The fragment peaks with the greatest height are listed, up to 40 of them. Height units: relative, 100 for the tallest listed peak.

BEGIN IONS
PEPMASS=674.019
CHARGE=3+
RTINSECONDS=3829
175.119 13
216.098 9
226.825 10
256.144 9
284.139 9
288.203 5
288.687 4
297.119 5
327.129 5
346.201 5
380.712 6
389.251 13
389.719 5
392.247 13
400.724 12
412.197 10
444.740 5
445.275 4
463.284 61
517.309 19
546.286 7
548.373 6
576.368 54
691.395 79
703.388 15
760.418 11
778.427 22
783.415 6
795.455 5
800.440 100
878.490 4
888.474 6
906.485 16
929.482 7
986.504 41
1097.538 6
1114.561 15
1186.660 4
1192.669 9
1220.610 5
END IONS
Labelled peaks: 800.440 = y6 | 691.395 = b4 | 463.284 = b2 | 576.368 = b3 | 986.504 = y8 | 778.427 = b5 | 517.309 = y4 | 906.485 = b6 | 703.388 = y5 | 1114.561 = y9 | 392.247 = b1 | 389.251 = y3 | 175.119 = y1 | 400.724 = y6 2+ | 760.418 = b5-H2O | 412.197 = internal-PWQ | 284.139 = internal-PW | 216.098 = internal-SQ | 256.144 = internal-PW-CO | 929.482 = y7 | 783.415 = y6-NH3 | 1097.538 = y9-NH3 | 548.373 = a3 | 888.474 = b6-H2O | 288.203 = y2 | 1220.610 = b9 | 878.490 = a6 | 445.275 = b2-H2O
Candidate sequences:
1. [TMTpro]-SALDSQQGEPWQTIR, probability 99%
PTMs: a TMTpro tag on the N-terminus | Chemical formula: C81[13C]7H139N23[15N]2O29 | Calculated monoisotopic mass: 2019.0346 Da | Share of listed intensity explained: 89% | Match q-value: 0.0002 | Measured neutral mass: 2019.035 Da

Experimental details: Digestion protease: trypsin. MS used: Orbitrap Fusion Lumos.